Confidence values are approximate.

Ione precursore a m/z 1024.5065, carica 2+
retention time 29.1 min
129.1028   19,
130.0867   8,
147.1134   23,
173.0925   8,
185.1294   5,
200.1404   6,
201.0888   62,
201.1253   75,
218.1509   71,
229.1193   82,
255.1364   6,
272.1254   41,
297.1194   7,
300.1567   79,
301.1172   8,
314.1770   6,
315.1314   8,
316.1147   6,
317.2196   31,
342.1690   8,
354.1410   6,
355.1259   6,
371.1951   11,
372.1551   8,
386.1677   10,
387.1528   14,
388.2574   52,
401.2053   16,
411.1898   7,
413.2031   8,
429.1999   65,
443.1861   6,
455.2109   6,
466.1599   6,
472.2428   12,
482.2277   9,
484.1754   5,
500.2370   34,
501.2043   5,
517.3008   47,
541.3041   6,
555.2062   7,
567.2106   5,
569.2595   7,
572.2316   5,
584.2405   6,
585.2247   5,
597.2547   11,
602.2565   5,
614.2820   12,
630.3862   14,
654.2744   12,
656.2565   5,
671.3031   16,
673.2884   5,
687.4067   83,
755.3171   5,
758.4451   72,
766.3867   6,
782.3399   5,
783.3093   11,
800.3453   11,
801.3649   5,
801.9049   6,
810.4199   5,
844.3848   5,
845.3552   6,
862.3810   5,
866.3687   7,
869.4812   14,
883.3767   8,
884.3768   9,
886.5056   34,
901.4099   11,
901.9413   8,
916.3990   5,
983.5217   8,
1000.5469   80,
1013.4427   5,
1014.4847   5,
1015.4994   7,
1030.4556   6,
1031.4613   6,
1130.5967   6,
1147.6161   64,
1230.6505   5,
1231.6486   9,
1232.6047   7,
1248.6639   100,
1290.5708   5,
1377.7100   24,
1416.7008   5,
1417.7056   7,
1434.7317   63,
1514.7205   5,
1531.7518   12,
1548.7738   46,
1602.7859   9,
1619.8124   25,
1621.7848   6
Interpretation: DIAEANGETFNQAGLEAVAK, 99%
Modified residues: none; Precursor error: +6.2 ppm; Share of listed intensity explained: 86%; Bonds covered: 18 of 19; Observed mass: 2046.998 Da
Peak identities:
y12	1248.6639
y7	687.4067
b2	229.1193
y10	1000.5469
b3	300.1567
a2	201.1253
y8	758.4451
y2	218.1509
b4	429.1999
y11	1147.6161
y14	1434.7317
internal-AE	201.0888
y4	388.2574
y5	517.3008
y15	1548.7738
internal-AEA	272.1254
b5	500.2370
y9	886.5056
y3	317.2196
y16	1619.8124
y13	1377.7100
y1	147.1134
y1-H2O	129.1028
a4	401.2053
b7	671.3031
y9-NH3	869.4812
y6	630.3862
y15-NH3	1531.7518
a5	472.2428
b7-NH3	654.2744
b6	614.2820
b6-NH3	597.2547
internal-AGLE	371.1951
b8	800.3453
internal-AEAN	386.1677
y16-NH3	1602.7859
y12-NH3	1231.6486
b5-H2O	482.2277
y10-NH3	983.5217
internal-AE-CO	173.0925
y18-NH3²⁺	901.9413
y1-NH3	130.0867
internal-NGE	301.1172
b9-H2O	883.3767
internal-EANG	372.1551
internal-EAN	315.1314
parent-H2O²⁺	1015.4994
y14-NH3	1417.7056
b4-H2O	411.1898
internal-EAN-H2O	297.1194
b10-H2O M+1	1031.4613
b10-H2O	1030.4556
y2-H2O	200.1404
y11-NH3	1130.5967
b12	1290.5708
internal-IA	185.1294
y12-H2O	1230.6505
b8-H2O	782.3399

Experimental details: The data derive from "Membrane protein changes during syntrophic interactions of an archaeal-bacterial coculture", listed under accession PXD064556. Organisms in this study: Nitratidesulfovibrio vulgaris str. Hildenborough and Methanococcus maripaludis S2. Sample conditions: material: whole cells; medium: CCMA medium, anaerobic, 37 °C; time: stationary phase. Digestion of the proteins employed trypsin. Fragment spectra were generated by HCD and measured on Orbitrap Exploris 480.